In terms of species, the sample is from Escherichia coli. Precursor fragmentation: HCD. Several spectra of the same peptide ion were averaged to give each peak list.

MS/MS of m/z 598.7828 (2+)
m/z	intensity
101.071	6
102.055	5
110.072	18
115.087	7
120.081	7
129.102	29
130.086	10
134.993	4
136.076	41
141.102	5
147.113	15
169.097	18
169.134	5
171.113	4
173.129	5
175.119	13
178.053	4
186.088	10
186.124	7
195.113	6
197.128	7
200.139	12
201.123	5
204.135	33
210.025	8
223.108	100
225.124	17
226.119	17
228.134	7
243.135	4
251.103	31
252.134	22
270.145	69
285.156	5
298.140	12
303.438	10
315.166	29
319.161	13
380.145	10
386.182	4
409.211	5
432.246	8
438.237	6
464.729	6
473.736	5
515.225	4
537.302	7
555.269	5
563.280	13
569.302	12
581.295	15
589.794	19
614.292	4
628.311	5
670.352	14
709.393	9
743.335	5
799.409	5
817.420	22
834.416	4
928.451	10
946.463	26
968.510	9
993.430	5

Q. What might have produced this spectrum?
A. SYEFTHIN(deam)GK
Match probability: 99%

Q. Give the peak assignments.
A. [(147.113, "y1"), (204.135, "y2"), (319.161, "y3"), (432.246, "y4"), (569.302, "y5"), (285.156, "y5^2"), (670.352, "y6"), (817.420, "y7"), (409.211, "y7^2"), (946.463, "y8"), (473.736, "y8^2"), (555.269, "y9^2"), (251.103, "b2"), (380.145, "b3"), (993.430, "b8"), (129.102, "y1-H2O"), (130.086, "y1-NH3"), (186.124, "y2-H2O"), (799.409, "y7-H2O"), (928.451, "y8-H2O"), (464.729, "y8-H2O^2"), (223.108, "a2"), (386.182, "int. FTH"), (515.225, "int. EFTH"), (102.055, "Imm-E"), (110.072, "Imm-H"), (120.081, "Imm-F"), (136.076, "Imm-Y")]

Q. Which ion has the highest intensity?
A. m/z 223.108: a2, the first 2 residues (SY), charge 1+, minus CO.